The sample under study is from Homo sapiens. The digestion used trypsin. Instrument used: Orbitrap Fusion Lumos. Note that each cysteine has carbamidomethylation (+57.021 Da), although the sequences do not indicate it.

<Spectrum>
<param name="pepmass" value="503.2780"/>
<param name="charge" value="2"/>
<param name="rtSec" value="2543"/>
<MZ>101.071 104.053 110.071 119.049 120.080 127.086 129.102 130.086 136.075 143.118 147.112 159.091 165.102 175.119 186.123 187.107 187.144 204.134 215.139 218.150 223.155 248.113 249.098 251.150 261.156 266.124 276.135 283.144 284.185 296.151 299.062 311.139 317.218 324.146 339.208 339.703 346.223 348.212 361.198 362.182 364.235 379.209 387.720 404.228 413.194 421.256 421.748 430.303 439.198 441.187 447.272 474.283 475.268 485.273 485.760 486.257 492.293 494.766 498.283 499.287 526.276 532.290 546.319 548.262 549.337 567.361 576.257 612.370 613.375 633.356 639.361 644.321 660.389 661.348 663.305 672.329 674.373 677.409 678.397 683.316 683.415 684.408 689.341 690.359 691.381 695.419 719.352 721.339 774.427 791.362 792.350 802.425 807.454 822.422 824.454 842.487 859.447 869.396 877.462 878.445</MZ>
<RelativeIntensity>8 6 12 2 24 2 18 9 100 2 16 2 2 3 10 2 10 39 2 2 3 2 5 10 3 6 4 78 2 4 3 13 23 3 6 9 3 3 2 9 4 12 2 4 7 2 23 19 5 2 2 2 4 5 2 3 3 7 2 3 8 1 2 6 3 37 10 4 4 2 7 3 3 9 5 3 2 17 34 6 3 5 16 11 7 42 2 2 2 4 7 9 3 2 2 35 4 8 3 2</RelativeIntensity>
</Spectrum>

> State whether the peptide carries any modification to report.
Nope.

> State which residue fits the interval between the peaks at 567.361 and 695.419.
The residue mass of glutamine (Q) is 128.059, which matches the gap of 128.058.

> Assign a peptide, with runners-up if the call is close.
  YFQHLLGK - high

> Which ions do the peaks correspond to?
101.07 → imm Q
110.07 → imm H
120.08 → imm F
129.10 → y1-18
130.09 → y1-17
136.08 → imm Y
147.11 → y1
186.12 → y2-18
187.11 → y2-17
204.13 → y2
223.16 → int. HL-28
251.15 → int. HL
266.12 → int. QH
276.14 → int. FQ
283.14 → a2
284.19 → y5^2+
311.14 → b2
317.22 → y3
339.70 → y6-17^2+
348.21 → y6^2+
364.24 → int. HLL
379.21 → int. QHL
413.19 → int. FQH
421.26 → int. HLLG
421.75 → y7^2+
430.30 → y4
439.20 → b3
492.29 → int. QHLL
494.77 → precursor-17^2+
526.28 → int. FQHL
548.26 → a4
567.36 → y5
576.26 → b4
661.35 → a5
678.40 → y6-17
689.34 → b5
695.42 → y6
774.43 → a6
802.43 → b6
842.49 → y7
859.45 → b7

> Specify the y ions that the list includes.
y1, y2, y3, y4, y5, y6 and y7.

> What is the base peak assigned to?
The ion observed at m/z 136.075 is imm Y. It represents the immonium ion of tyrosine.

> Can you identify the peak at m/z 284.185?
m/z: 284.185 | Ion: y5^2+ | Description: the last 5 residues (HLLGK), charge 2+

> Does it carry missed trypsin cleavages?
Zero missed sites.